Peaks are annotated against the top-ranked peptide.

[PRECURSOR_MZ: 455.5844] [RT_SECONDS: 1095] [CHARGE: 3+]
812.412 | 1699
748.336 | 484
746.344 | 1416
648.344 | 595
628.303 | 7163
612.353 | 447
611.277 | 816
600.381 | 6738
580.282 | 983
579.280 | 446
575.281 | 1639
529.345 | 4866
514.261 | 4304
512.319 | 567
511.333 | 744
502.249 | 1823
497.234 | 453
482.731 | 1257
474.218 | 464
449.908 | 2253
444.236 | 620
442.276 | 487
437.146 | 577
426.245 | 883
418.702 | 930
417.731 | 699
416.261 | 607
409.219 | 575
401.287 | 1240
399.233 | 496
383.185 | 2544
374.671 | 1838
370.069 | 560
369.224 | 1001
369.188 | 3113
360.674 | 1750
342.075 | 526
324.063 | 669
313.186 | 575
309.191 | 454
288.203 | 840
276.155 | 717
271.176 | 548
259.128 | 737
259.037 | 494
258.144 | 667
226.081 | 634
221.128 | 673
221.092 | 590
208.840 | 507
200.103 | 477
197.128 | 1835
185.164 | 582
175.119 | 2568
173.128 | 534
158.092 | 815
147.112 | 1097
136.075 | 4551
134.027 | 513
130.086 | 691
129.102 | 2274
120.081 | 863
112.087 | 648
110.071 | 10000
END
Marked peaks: imm. H 110.07, imm. R-NH3 112.09, y1-NH3 158.09, y1 175.12, AQ internal 200.10, y2-NH3 271.18, y2 288.20, AQL internal 313.19, y6++ 369.22, b6-NH3++ 374.67, b6++ 383.19, b3 399.23, y3 401.29, y7-NH3++ 417.73, b7++ 418.70, y7++ 426.25, precursor-NH3+++ 449.91, b8-NH3++ 474.22, b8++ 482.73, b4-NH3 497.23, y4-H2O 511.33, y4-NH3 512.32, b4 514.26, y4 529.35, y5 600.38, b5-NH3 611.28, b5 628.30, b6-NH3 748.34
Proposed sequence: RLEN[Deamidated]NHAQLLR 90%
Calculated monoisotopic mass: 1363.7320 Da | Mass error: -0.5 ppm | Intensity explained: 60% | Bonds covered: 8 of 10 | Protein match: Caveolae-associated protein 2 (CAVIN2, O95810) | Location: 141-151 | Protein's organism: Homo sapiens | Observed mass: 1363.731 Da

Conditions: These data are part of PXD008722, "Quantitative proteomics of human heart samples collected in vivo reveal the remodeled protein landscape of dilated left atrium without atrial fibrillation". Organism of origin: Homo sapiens. Digested with trypsin. Tandem mass spectra were obtained on Q Exactive by means of HCD fragmentation.